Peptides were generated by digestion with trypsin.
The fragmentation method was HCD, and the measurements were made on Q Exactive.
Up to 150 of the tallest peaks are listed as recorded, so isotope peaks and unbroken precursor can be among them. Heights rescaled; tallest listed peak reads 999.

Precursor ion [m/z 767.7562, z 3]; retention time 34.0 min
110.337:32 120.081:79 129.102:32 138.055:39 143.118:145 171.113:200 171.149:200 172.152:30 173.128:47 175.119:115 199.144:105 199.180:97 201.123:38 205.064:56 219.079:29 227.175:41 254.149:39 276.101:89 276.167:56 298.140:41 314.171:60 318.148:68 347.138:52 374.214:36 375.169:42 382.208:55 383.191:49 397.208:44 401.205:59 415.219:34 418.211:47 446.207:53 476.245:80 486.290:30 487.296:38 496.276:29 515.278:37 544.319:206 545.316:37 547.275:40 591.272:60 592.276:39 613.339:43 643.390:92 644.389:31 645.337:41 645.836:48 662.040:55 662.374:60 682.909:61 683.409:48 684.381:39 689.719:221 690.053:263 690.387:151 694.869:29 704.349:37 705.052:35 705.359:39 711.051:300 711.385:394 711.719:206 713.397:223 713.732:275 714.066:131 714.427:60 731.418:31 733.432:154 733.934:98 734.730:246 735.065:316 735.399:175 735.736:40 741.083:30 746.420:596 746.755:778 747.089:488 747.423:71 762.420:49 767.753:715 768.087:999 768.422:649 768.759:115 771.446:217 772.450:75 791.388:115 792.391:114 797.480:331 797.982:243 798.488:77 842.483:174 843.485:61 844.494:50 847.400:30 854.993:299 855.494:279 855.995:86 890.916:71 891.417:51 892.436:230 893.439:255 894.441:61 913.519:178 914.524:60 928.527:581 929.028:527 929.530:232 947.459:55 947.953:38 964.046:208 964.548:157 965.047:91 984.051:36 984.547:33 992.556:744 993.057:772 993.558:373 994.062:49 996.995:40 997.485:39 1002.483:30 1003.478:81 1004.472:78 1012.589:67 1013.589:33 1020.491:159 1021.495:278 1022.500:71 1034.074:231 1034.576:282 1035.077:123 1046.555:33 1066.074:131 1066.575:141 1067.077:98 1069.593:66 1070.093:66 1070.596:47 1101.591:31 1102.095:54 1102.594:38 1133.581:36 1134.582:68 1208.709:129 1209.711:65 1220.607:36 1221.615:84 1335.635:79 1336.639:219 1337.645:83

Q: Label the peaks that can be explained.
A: Imm-F = 120.081 | a2 = 143.118 | b2 = 171.113 | y1 = 175.119 | internal M[Oxidation]G = 205.064 | internal AM[Oxidation] = 219.079 | b3-CH4SO = 254.149 | internal AM[Oxidation]G = 276.101 | b3 = 318.148 | internal AM[Oxidation]GA = 347.138 | y3 = 374.214 | b4 = 375.169 | b5-CH4SO = 382.208 | a5 = 418.211 | b5 = 446.207 | y4 = 487.296 | y5 = 544.319 | b10^2 = 547.275 | y6 = 643.390 | y6 iso1 = 644.389 | b12^2 = 645.337 | b12^2 iso1 = 645.836 | y20^3 = 662.040 | y20^3 iso1 = 662.374 | y14^2 = 682.909 | y14^2 iso1 = 683.409 | b13^2 = 694.869 | y21^3 = 711.051 | y21^3 iso1 = 711.385 | y21^3 iso2 = 711.719 | y7 = 714.427 | y15^2 = 733.432 | y15^2 iso1 = 733.934 | y22^3 = 734.730 | y22^3 iso1 = 735.065 | y22^3 iso2 = 735.399 | y22^3 iso3 = 735.736 | prec-CH4SO^3 = 746.420 | prec-CH4SO^3 iso1 = 746.755 | prec-CH4SO^3 iso2 = 747.089 | prec-CH4SO^3 iso3 = 747.423 | prec^3 = 767.753 | prec^3 iso1 = 768.087 | prec^3 iso2 = 768.422 | prec^3 iso3 = 768.759 | y8 = 771.446 | y8 iso1 = 772.450 | y16^2 = 797.480 | y16^2 iso1 = 797.982 | y16^2 iso2 = 798.488 | y9 = 842.483 | y9 iso1 = 843.485 | y9 iso2 = 844.494 | y17^2 = 854.993 | y17^2 iso1 = 855.494 | y17^2 iso2 = 855.995 | y10 = 913.519 | y10 iso1 = 914.524 | y18^2 = 928.527 | y18^2 iso1 = 929.028 | y18^2 iso2 = 929.530 | y19^2 = 964.046 | y19^2 iso1 = 964.548 | y19^2 iso2 = 965.047 | y20-NH3^2 = 984.051 | y20-NH3^2 iso1 = 984.547 | y20^2 = 992.556 | y20^2 iso1 = 993.057 | y20^2 iso2 = 993.558 | y20^2 iso3 = 994.062 | y11 = 1012.589 | y11 iso1 = 1013.589 | y21-CH4SO^2 = 1034.074 | y21-CH4SO^2 iso1 = 1034.576 | y21-CH4SO^2 iso2 = 1035.077 | y21^2 = 1066.074 | y21^2 iso1 = 1066.575 | y21^2 iso2 = 1067.077 | y22-CH4SO^2 = 1069.593 | y22-CH4SO^2 iso1 = 1070.093 | y22-CH4SO^2 iso2 = 1070.596 | y22^2 = 1101.591 | y22^2 iso1 = 1102.095 | y22^2 iso2 = 1102.594 | y13 = 1208.709 | y13 iso1 = 1209.711

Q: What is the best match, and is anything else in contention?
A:
  VAM[Oxidation]GAFDKTRPVVAAGAVGLAQR, probability 99%
Likely interfering peptide: VVDSLQTSLDAETR [z=2] - b2 = 199.144 | y2 = 276.167 | b3 = 314.171 | b4 = 401.205 | y4 = 476.245 | y5 = 591.272 | y7 = 791.388 | y8 = 892.436 | y9 = 1020.491 | y10 = 1133.581 | y11 = 1220.607 | y12 = 1335.635